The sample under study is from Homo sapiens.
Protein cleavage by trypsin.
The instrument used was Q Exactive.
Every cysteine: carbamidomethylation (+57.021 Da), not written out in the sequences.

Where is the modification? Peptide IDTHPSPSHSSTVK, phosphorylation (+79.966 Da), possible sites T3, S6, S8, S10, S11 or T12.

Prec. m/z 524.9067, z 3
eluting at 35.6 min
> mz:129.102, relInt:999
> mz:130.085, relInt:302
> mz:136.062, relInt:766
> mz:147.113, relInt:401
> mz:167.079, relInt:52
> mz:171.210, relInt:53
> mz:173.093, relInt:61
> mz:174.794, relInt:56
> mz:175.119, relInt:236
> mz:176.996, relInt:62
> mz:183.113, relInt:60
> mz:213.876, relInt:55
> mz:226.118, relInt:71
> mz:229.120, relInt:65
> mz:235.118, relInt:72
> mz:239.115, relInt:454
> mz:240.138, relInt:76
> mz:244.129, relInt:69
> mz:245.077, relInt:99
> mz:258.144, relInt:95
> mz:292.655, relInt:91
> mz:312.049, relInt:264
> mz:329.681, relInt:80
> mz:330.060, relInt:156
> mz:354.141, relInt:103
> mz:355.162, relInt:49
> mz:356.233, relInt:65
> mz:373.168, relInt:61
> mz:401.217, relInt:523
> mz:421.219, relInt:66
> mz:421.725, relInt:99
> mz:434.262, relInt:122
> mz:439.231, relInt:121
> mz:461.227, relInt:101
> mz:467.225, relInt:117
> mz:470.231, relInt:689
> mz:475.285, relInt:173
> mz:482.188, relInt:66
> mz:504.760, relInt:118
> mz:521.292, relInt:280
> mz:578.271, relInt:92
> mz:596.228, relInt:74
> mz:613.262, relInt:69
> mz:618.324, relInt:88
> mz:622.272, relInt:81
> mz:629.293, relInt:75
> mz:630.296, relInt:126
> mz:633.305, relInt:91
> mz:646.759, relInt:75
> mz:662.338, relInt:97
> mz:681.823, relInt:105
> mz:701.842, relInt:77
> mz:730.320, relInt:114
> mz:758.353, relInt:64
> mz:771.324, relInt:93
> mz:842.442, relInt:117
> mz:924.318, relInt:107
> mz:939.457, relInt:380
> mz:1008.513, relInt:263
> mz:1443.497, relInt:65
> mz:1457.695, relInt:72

The signal assigned to y_8(2+) at 421.725 and y_8 at 842.442 is compatible with S6 and not with S8. There is a fit between b_4 at 467.225 and y_11(2+) at 622.272 and S6, and none between b_4 at 467.225 and y_11(2+) at 622.272 and T3. Placement on S6 fits y_8(2+) at 421.725, y_5 at 521.292 and y_8 at 842.442; placement on S10 does not. The modified site is S6, giving IDTHPS(+79.97)PSHSSTVK.

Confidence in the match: 0.99
Peak annotations: y_1 147.113 | y_4 434.262 | y_5 521.292 | y_6(2+) 329.681 | y_8 842.442 | y_8(2+) 421.725 | y_11(2+) 622.272 | y_13(2+) 730.320 | b_2 229.120 | b_4 467.225 | y_1-H2O 129.102 | y_1-NH3 130.085 | y_10-H3PO4 1008.513 | y_10-H3PO4(2+) 504.760 | y_11-H2O(2+) 613.262 | b_6-H3PO4 633.305 | a_4 439.231 | int(DTH) 354.141